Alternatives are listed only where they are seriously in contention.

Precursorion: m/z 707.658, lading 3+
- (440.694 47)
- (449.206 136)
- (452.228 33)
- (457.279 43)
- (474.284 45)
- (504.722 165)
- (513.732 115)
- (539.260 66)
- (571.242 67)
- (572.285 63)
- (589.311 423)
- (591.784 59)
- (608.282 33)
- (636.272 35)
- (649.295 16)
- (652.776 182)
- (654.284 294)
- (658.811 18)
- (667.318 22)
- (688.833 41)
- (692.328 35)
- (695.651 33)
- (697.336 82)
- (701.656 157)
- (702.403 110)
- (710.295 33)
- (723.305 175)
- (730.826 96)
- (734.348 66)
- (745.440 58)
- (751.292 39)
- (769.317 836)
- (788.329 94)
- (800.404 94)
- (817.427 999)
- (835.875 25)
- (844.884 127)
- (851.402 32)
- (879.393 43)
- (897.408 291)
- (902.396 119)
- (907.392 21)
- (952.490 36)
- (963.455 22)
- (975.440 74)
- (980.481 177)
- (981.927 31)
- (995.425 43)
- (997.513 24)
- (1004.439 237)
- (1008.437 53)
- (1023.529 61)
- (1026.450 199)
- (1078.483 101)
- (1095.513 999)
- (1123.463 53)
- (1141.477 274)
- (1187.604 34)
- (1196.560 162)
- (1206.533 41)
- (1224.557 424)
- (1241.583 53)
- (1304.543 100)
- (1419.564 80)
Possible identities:
1. RIGFDLDYDEKDS[Formyl]SYNR, fairly confident
Explained intensity: 81%
Bonds covered: 11 of 16
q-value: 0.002
Peak labels:
  452.228 y3
  539.260 y4
  654.284 y5
  769.317 y6
  897.408 y7
  449.206 y7^2
  1026.450 y8
  513.732 y8^2
  1141.477 y9
  571.242 y9^2
  1304.543 y10
  652.776 y10^2
  1419.564 y11
  710.295 y11^2
  474.284 b4
  589.311 b5
  702.403 b6
  817.427 b7
  980.481 b8
  1095.513 b9
  1224.557 b10
  734.348 b12^2
  636.272 y5-18
  751.292 y6-18
  879.393 y7-18
  440.694 y7-17^2
  1008.437 y8-18
  504.722 y8-18^2
  1123.463 y9-18
  572.285 b5-17
  800.404 b7-17
  963.455 b8-17
  1078.483 b9-17
  1206.533 b10-18
  952.490 a8
  1196.560 a10
  701.656 parent-18^3

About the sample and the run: Biological source: Arabidopsis thaliana. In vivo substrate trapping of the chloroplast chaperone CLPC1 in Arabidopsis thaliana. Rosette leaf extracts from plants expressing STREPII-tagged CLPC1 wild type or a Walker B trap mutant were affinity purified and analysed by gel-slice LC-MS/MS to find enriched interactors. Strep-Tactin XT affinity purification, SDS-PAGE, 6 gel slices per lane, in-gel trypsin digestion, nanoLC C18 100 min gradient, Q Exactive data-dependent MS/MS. Sample details: material: rosette leaf, StrepTactin affinity eluate. The digest was prepared with trypsin. Instrument: Q Exactive.